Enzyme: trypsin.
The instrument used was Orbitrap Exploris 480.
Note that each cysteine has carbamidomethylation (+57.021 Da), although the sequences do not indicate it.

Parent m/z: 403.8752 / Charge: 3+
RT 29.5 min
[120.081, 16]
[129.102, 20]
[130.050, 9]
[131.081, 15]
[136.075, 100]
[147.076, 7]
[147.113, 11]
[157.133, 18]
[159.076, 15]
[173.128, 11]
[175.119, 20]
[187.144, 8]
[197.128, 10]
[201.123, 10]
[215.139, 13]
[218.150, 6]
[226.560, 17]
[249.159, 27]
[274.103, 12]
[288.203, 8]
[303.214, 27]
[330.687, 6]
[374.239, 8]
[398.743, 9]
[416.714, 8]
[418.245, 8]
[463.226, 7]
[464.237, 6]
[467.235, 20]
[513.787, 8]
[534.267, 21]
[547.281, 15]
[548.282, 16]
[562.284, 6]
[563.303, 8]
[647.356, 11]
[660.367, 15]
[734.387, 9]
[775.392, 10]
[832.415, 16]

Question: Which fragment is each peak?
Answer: 175.12 y1 +R, 303.21 y2 +K, 418.25 y3 +D, 547.28 y4 +E, 660.37 y5 +L, 330.69 y5++, 775.39 y6 +D, 832.42 y7 +G, 416.71 y7++, 467.24 y8++ +T, 249.16 a2, 131.08 int(TG-CO), 159.08 int(TG), 187.14 int(LT-CO), 197.13 int(LT-H2O), 215.14 int(LT), 274.10 int(TGD), 136.08 immonium Y

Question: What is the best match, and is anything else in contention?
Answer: YLTGDLEDKR
Chance of being right: 99%